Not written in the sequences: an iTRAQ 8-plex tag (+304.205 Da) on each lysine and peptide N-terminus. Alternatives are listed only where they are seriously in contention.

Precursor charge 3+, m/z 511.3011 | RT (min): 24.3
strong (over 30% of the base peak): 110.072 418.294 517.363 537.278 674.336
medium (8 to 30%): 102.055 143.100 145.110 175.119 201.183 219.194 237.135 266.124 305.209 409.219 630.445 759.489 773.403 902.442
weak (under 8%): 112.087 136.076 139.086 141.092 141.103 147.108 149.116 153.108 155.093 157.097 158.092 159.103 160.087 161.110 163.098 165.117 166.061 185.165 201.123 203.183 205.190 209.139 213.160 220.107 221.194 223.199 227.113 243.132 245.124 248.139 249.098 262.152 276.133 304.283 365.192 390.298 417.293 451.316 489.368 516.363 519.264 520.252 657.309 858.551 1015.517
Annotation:
175.119 y1+ +R
262.152 y2+ +S
409.219 y3+ +F
537.278 y4+ +Q
674.336 y5+ +H
773.403 y6+ +V
902.442 y7+ +E
1015.517 y8+ +L
418.294 b1+ +L
517.363 b2+ +V
630.445 b3+ +L
759.489 b4+ +E
858.551 b5+ +V
158.092 y1-NH3+
245.124 y2-NH3+
519.264 y4-H2O+
520.252 y4-NH3+
657.309 y5-NH3+
390.298 a1+
489.368 a2+
185.165 internal VL-CO
209.139 internal VH-CO
213.160 internal VL
237.135 internal VH
243.132 internal LE
248.139 internal QF-CO
266.124 internal HQ
276.133 internal QF
365.192 internal VHQ
102.055 imm E
110.072 imm H
112.087 imm R-NH3
305.209 intact tag
Suggested sequence: LVLEVHQFSR
Probability: 99%
Mods: only the fixed ones | Chemical formula: C63[13C]7H114N19[15N]O18 | Calculated monoisotopic mass: 1530.8825 Da | Error: -0.7 ppm | Bonds covered: 9 of 9 | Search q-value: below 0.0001 | Protein's organism: Acanthochromis polyacanthus | Observed mass: 1530.881 Da

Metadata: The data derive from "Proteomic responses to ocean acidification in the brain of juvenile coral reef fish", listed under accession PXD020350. organism=Acanthochromis polyacanthus. Experimental condition: material: whole brain; time: juvenile, 5 weeks old; extract: protein, tryptic peptides, SCX fractionated; mixed channels: control and elevated CO2 (short-term, long-term, inter-generational) for sensitive and tolerant parental phenotypes. Digestion of the proteins employed trypsin. The measurements were made on Q Exactive HF.